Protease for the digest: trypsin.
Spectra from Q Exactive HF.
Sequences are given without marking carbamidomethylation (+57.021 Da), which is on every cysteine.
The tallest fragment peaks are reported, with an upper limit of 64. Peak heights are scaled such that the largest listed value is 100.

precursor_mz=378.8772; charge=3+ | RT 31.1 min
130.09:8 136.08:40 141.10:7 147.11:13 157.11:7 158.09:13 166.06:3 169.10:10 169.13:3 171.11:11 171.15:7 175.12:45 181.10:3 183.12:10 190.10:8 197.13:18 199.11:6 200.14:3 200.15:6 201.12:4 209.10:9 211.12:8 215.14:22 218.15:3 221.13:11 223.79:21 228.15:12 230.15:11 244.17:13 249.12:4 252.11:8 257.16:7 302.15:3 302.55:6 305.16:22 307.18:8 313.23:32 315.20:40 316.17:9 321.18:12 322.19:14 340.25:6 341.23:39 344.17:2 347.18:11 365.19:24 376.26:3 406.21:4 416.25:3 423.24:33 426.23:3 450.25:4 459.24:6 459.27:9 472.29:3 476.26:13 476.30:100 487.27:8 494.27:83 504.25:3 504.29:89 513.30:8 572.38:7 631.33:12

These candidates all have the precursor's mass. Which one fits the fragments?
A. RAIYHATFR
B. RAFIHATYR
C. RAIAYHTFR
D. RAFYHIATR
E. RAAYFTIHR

A

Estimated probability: 0.99
Peak assignments: 476.30: a4+, 504.29: b4+, 494.27: y4+, 175.12: y1+, 136.08: imm(Y), 341.23: b3+, 423.24: y3+, 313.23: a3+, 305.16: y2-NH3+, 322.19: y2+, 476.26: y4-H2O+, 158.09: y1-NH3+, 631.33: y5+, 321.18: b5++, 228.15: b2+, 221.13: int(TF-CO), 209.10: int(HA), 316.17: y5++, 487.27: b4-NH3+, 211.12: b2-NH3+, 157.11: y1-H2O+, 200.15: a2+, 249.12: int(TF), 406.21: y3-NH3+